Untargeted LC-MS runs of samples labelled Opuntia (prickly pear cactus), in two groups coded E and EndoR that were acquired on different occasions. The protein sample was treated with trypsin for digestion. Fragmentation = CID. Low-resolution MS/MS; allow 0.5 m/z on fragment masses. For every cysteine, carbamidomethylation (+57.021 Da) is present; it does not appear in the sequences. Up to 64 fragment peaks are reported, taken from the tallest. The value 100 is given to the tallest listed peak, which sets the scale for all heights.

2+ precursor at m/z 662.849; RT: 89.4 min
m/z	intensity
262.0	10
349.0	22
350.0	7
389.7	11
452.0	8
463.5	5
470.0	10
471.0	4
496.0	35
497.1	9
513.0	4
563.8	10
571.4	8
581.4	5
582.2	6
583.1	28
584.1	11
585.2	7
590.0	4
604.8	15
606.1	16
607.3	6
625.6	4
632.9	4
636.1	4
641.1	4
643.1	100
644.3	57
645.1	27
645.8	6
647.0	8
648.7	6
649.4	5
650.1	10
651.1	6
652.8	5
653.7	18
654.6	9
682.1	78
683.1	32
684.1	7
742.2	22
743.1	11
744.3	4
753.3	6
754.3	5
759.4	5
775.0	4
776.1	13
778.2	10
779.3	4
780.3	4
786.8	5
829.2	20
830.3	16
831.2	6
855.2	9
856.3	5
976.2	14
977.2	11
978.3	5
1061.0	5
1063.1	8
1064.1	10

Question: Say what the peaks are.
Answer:
y2: 262.0
y3: 349.0
b5-18: 452.0
b5: 470.0
b5 M+1: 471.0
y4: 496.0
y4 M+1: 497.1
b6: 583.1
b6 M+1: 584.1
y5: 643.1
p-18^2: 653.7
b7: 682.1
b7 M+1: 683.1
y6: 742.2
y6 M+1: 743.1
b8: 829.2
y7: 855.2
y7 M+1: 856.3
b9: 976.2
b9 M+1: 977.2

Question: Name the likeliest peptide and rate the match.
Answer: (pyro)-QLSSALVFFSSR, 99%

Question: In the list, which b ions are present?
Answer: b5, b6, b7, b8 and b9.

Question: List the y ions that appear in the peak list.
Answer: y2, y3, y4, y5, y6 and y7.

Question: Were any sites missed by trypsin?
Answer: Missed cleavages: none.

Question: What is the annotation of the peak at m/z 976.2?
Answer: Ion b9 is the peak at m/z 976.2: the first 9 residues (QLSSALVFF), charge 1+.